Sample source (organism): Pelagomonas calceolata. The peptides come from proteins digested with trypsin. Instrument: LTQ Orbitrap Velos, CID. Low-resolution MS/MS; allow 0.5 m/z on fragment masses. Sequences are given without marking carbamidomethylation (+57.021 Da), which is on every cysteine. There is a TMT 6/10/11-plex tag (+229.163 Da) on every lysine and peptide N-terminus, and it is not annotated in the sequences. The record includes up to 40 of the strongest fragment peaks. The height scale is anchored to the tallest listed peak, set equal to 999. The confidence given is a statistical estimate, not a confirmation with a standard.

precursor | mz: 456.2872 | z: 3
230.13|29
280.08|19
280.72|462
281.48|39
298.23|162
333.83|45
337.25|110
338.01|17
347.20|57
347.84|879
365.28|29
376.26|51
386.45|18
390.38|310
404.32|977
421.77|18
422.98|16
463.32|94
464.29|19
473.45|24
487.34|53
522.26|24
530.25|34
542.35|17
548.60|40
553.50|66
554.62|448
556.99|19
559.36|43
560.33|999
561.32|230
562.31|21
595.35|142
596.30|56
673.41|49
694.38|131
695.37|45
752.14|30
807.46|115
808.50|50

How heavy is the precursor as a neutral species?
It is 1365.840 Da, since (m/z − 1.00728) × 3 gives that value.

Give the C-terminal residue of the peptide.
K, that is, lysine.

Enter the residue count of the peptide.
8 residues long.

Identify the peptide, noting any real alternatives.
VEHVIPSK (prob. 0.99)

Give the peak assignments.
y3^2 280.72; b3^2 298.23; y4^2 337.25; b4^2 347.84; y1 376.26; b5^2 404.32; y2 463.32; y2 13C 464.29; b7-H2O^2 487.34; y3 560.33; y3 13C 561.32; b3 595.35; b3 13C 596.30; y4 673.41; b4 694.38; b4 13C 695.37; b5 807.46; b5 13C 808.50

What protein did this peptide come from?
60S ribosomal protein L21 (PCAL00307_LOCUS3491, A0A6U1KHN8), residues 93 to 100.

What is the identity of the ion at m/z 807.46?
At m/z 807.46 the ion is b5, which denotes the first 5 residues (VEHVI), charge 1+.

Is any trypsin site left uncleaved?
There are none.

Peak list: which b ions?
b3, b4 and b5.